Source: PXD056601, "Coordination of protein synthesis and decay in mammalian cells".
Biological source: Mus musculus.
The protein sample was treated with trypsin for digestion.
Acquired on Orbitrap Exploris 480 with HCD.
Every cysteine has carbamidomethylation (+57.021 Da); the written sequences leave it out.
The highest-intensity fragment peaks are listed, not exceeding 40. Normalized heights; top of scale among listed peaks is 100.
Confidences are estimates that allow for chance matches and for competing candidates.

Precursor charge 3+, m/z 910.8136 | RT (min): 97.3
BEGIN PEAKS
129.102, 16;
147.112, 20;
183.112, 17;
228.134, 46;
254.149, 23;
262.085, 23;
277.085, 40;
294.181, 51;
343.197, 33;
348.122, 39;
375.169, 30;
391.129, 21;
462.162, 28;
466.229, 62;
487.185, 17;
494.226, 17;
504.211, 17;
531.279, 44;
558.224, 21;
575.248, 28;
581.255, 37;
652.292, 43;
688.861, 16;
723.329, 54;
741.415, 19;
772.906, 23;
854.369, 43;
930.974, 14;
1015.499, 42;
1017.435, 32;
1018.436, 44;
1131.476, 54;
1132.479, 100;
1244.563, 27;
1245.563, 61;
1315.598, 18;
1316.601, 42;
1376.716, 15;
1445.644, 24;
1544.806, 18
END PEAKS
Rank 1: LSAAISEVVSQTPAPSTHAAAPLPGTEK (confidence 0.90)
Modified residues: none | Chemical formula: C119H196N32O41 | Theoretical neutral mass: 2729.4236 Da | Mass error: -1.7 ppm | Intensity explained: 20% | Bonds covered: 7 of 27 | Protein's organism: Mus musculus | Order not fixed by the main ion series: L1-A4, I5-V9, S10-T12, P13-A14, P15-A21, P22-L23, P24-E27
Identified fragments: 129.10 [y1-H2O], 147.11 [y1], 183.11 [b2-H2O], 254.15 [b3-H2O], 343.20 [b4], 531.28 [y5], 688.86 [y14++], 741.42 [y7], 772.91 [y16++], 930.97 [y19++], 1376.72 [y14], 1544.81 [y16]
Further peaks fit a co-eluting peptide: LNM[Oxidation]EAINYMAADGDFK (2+, m/z 909.91): 228.13 [b2], 294.18 [y2], 375.17 [b3], 466.23 [y4], 504.21 [b4], 575.25 [b5], 581.26 [y5], 652.29 [y6], 723.33 [y7], 854.37 [y8], 1017.44 [y9], 1131.48 [y10], 1244.56 [y11], 1315.60 [y12]